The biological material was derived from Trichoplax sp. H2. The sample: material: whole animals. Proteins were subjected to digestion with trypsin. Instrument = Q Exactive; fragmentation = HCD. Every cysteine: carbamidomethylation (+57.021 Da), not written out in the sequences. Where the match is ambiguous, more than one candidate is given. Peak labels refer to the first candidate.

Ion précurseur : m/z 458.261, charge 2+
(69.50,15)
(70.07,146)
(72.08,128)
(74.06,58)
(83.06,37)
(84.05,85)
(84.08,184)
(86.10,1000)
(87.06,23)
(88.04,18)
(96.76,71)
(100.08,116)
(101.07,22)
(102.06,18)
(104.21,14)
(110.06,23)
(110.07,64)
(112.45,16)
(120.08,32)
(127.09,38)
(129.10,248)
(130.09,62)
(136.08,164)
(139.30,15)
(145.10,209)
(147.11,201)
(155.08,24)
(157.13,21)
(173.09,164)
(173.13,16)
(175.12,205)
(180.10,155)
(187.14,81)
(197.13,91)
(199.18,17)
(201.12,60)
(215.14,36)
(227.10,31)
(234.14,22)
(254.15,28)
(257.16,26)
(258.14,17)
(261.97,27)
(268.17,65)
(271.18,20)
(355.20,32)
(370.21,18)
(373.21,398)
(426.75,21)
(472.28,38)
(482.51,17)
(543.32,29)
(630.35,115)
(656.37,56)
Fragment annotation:
147.11 → y1 +K
472.28 → y4 +VPE
630.35 → y6 +SA
173.09 → b2 +AT
373.21 → b4 +LS
543.32 → b6 +AV
129.10 → y1-H2O
130.09 → y1-NH3
258.14 → y2-H2O
155.08 → b2-H2O
268.17 → b3-H2O
355.20 → b4-H2O
145.10 → a2
173.13 → internal LS-CO
187.14 → internal TL-CO
197.13 → internal VP
201.12 → internal LS
215.14 → internal TL
227.10 → internal PE
70.07 → imm P
72.08 → imm V
74.06 → imm T
84.05 → imm E-H2O
84.08 → imm K-NH3
86.10 → imm L/I
102.06 → imm E
Peptide call: ATLSAVPEK
Estimated confidence: 0.99
Could also be: none close
PTMs: none | Monoisotopic mass: 914.5073 Da | Precursor neutral mass: 914.507 Da | Residues the ladder does not order: A1-T2, P7-E8